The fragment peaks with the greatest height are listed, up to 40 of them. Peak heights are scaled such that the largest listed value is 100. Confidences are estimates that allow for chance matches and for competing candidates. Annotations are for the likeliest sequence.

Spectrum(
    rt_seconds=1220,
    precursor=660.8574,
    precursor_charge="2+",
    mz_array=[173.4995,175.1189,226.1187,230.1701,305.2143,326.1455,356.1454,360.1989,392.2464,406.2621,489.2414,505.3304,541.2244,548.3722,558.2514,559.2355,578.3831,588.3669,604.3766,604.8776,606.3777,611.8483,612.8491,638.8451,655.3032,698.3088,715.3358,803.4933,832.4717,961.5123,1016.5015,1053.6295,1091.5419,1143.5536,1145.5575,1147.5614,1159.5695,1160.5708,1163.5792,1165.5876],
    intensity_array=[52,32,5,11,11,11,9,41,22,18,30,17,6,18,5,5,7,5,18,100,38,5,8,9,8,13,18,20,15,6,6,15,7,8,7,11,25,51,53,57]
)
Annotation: 360.1989 y3 | 606.3777 b3 | 175.1189 y1 | 489.2414 y4 | 392.2464 b1 | 715.3358 y6 | 505.3304 b2 | 832.4717 b5 | 698.3088 y6-NH3 | 305.2143 whole tag | 356.1454 int(PEE) | 578.3831 a3 | 961.5123 b6 | 541.2244 int(PEEGQ) | 588.3669 b3-H2O
Best candidate: [TMTpro]-SLTPEEGQR (99%)
Calculated monoisotopic mass: 1319.7006 Da | Precursor error: -0.3 ppm | Explained intensity: 34% | Bonds covered: 6 of 8

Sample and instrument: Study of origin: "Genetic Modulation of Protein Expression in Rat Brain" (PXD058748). This one is from Rattus norvegicus. Recorded for this sample: material: whole brain. The proteins were cleaved with trypsin. Instrument = Orbitrap Fusion; fragmentation = HCD.